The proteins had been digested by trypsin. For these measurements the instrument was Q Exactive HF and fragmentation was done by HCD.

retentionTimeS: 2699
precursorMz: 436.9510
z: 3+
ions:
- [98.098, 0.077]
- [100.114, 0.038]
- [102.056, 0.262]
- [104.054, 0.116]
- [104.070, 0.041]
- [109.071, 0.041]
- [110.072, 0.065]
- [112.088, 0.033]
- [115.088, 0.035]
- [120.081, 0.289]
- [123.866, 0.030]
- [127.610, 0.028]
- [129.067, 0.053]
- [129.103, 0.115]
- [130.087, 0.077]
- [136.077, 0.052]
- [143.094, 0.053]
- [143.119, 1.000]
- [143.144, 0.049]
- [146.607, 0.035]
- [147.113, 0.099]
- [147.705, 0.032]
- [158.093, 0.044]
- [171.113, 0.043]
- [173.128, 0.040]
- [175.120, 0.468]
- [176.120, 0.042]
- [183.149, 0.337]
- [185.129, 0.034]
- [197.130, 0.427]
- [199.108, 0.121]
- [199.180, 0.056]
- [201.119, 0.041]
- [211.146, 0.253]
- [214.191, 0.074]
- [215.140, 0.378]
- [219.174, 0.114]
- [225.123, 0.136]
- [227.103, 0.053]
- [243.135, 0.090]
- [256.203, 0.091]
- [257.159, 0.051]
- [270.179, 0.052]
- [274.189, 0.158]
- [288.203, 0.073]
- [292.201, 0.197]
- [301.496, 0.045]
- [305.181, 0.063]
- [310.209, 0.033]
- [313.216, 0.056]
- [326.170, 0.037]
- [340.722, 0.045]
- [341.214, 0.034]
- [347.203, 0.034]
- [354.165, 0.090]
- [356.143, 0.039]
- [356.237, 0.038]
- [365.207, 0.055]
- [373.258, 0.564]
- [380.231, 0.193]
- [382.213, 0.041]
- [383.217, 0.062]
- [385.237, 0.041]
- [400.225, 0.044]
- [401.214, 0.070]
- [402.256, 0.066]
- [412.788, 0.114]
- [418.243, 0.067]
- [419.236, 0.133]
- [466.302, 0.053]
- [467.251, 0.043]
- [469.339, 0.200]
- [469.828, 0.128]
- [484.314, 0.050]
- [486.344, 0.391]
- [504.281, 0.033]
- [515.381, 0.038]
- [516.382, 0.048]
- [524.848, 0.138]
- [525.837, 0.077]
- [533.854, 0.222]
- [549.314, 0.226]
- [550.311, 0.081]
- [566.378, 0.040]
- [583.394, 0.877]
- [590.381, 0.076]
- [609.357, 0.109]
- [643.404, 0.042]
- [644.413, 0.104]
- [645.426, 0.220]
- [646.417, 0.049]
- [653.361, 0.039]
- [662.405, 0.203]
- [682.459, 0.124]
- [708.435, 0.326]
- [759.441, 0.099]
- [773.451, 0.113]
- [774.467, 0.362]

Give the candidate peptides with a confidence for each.
ELELK[+14.0157]VPLVVR (90%)

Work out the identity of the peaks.
- a1, 102.056
- immonium R-NH3, 112.088
- y1-NH3, 158.093
- y1, 175.120
- int(PL-CO), 183.149
- int(VP), 197.130
- int(PL), 211.146
- a2, 215.140
- b2-H2O, 225.123
- b2, 243.135
- int(LK[+14.0157]), 256.203
- y2-NH3, 257.159
- y2, 274.189
- y5²⁺, 292.201
- b5-H2O²⁺, 305.181
- b3-H2O, 354.165
- y9³⁺, 356.237
- y3, 373.258
- y7²⁺, 412.788
- b4-H2O, 467.251
- y8²⁺, 469.339
- int(ELK[+14.0157]V), 484.314
- y4, 486.344
- y9-H2O²⁺, 524.848
- y9²⁺, 533.854
- y5, 583.394
- b5-H2O, 609.357
- y6, 682.459
- b6-H2O, 708.435